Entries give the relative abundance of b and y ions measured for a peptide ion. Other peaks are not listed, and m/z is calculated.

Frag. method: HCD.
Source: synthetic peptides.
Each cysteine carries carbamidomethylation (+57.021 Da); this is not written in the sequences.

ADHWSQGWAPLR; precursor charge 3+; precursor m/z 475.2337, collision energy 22
175.119 0.050 y1
193.132 0.210 y3^2
228.650 0.100 y4^2
288.203 0.030 y2
321.690 0.090 y5^2
324.130 0.050 b3
350.200 0.030 y6^2
363.154 0.040 b6^2
385.256 1.000 y3
391.664 0.030 b7^2
456.293 0.900 y4
484.704 0.190 b8^2
510.210 0.050 b4
520.223 0.120 b9^2
597.242 0.050 b5
642.372 0.160 y5
699.394 0.280 y6
725.300 0.090 b6
782.322 0.280 b7
968.401 0.080 b8
1039.438 0.050 b9

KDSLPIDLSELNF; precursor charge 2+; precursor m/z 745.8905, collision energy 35
166.086 0.790 y1
244.129 0.860 b2
280.129 1.000 y2
331.161 0.120 b3
385.208 0.110 b7^2
393.213 0.110 y3
441.750 0.080 b8^2
444.245 0.940 b4
485.266 0.090 b9^2
522.256 0.030 y4
541.298 0.160 b5
549.787 0.050 b10^2
606.330 0.030 b11^2
654.382 0.480 b6
769.409 0.730 b7
882.493 0.460 b8
969.525 0.210 b9
1047.536 0.090 y9
1098.568 0.830 b10
1211.652 0.220 b11
1325.695 0.040 b12

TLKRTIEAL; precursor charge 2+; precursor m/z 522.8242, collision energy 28
132.102 0.320 y1
203.139 0.360 y2
215.139 0.310 b2
300.695 0.010 b5^2
332.182 0.060 y3
343.234 0.080 b3
357.237 0.050 b6^2
415.758 0.290 y7^2
421.758 0.460 b7^2
457.277 1.000 b8^2
472.300 0.170 y8^2
499.335 0.080 b4
600.383 0.070 b5
702.414 0.190 y6
713.467 0.260 b6
830.509 0.700 y7
842.509 0.470 b7
913.547 0.280 b8
943.594 0.020 y8

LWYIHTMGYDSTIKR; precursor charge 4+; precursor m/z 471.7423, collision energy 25
175.119 0.060 y1
259.176 0.020 y4^2
300.171 0.250 b2
302.692 0.230 y5^2
303.214 0.040 y2
357.192 0.020 b5^2
360.206 0.080 y6^2
407.716 0.010 b6^2
416.298 0.050 y3
436.884 0.360 y11^3
441.738 0.030 y7^2
463.234 0.040 b3
470.248 0.100 y8^2
474.578 0.130 y12^3
517.346 0.040 y4
528.933 1.000 y13^3
535.769 0.140 y9^2
586.292 0.270 y10^2
590.959 0.690 y14^3
604.378 0.080 y5
654.822 0.370 y11^2
711.364 0.160 y12^2
719.405 0.080 y6
792.896 0.070 y13^2
882.468 0.020 y7
939.489 0.040 y8
1070.530 0.020 y9

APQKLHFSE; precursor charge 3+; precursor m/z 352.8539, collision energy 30
148.060 1.000 y1
169.097 0.312 b2
235.092 0.606 y2
338.200 0.131 b6^2
411.735 0.246 b7^2
455.251 0.328 b8^2
493.259 0.410 y8^2
519.220 0.328 y4
632.304 0.213 y5
760.399 0.541 y6
888.457 0.213 y7

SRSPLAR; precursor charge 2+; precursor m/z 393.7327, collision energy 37
175.119 1.000 y1
228.650 0.210 y4^2
244.140 0.230 b2
246.156 0.160 y2
272.166 0.020 y5^2
331.172 0.260 b3
350.217 0.030 y6^2
359.240 0.160 y3
428.225 0.020 b4
456.293 0.760 y4
541.309 0.370 b5
543.325 0.760 y5
612.346 0.170 b6

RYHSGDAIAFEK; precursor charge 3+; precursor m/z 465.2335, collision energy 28
147.113 0.364 y1
229.119 0.424 b3^2
272.635 0.303 b4^2
276.155 0.182 y2
301.146 0.182 b5^2
304.176 0.030 y5^2
320.172 0.091 b2
358.659 1.000 b6^2
394.178 0.909 b7^2
423.224 0.242 y3
450.720 0.485 b8^2
457.231 0.515 b3
486.238 0.636 b9^2
494.261 0.667 y4
559.773 0.030 b10^2
607.345 0.242 y5
624.294 0.061 b11^2
678.382 0.212 y6
716.311 0.121 b6
787.348 0.273 b7
793.409 0.121 y7
850.430 0.151 y8
900.432 0.061 b8
937.463 0.091 y9
971.469 0.121 b9

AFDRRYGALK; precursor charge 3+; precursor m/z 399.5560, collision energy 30
147.113 0.267 y1
219.113 0.050 b2
260.197 0.033 y2
323.675 0.067 b5^2
334.140 0.033 b3
432.264 0.183 y7^2
433.717 0.183 b7^2
469.236 1.000 b8^2
489.778 0.017 y8^2
525.778 0.433 b9^2
563.312 0.017 y9^2
937.464 0.050 b8

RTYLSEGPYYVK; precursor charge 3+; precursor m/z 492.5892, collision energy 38
147.113 0.320 y1
246.181 0.210 y2
258.156 0.140 b2
311.171 0.040 b5^2
335.184 0.160 y5^2
404.203 0.050 b7^2
409.245 0.280 y3
421.219 1.000 b3
534.303 0.520 b4
572.308 0.220 y4
621.336 0.210 b5
669.361 0.190 y5
726.382 0.300 y6
750.378 0.100 b6
807.400 0.110 b7
855.425 0.060 y7
942.457 0.060 y8

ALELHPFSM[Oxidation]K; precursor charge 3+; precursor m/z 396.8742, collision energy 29
147.113 0.100 y1
185.128 0.230 b2
294.148 0.070 y2
313.154 0.130 y5^2
381.180 0.210 y3
381.684 0.320 y6^2
438.226 0.040 y7^2
502.747 0.130 y8^2
528.249 0.130 y4
559.289 0.110 y9^2
625.301 1.000 y5
762.360 0.100 y6
875.444 0.040 y7

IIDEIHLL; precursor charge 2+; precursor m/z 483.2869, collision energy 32
132.102 0.130 y1
227.175 0.270 b2
245.186 0.080 y2
382.245 0.890 y3
471.245 0.070 b4
495.329 0.180 y4
624.372 0.100 y5
721.388 0.410 b6
739.398 1.000 y6
852.483 0.400 y7

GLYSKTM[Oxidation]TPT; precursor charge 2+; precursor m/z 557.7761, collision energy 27
171.113 0.220 b2
217.118 1.000 y2
318.166 0.100 y3
334.176 0.090 b3
399.197 0.020 b7^2
421.208 0.050 b4
449.721 0.020 b8^2
465.201 0.010 y4
472.723 0.280 y8^2
498.247 0.010 b9^2
566.249 0.040 y5
650.351 0.040 b6
694.344 0.150 y6
781.376 0.480 y7
797.386 0.090 b7
898.434 0.410 b8
944.439 0.500 y8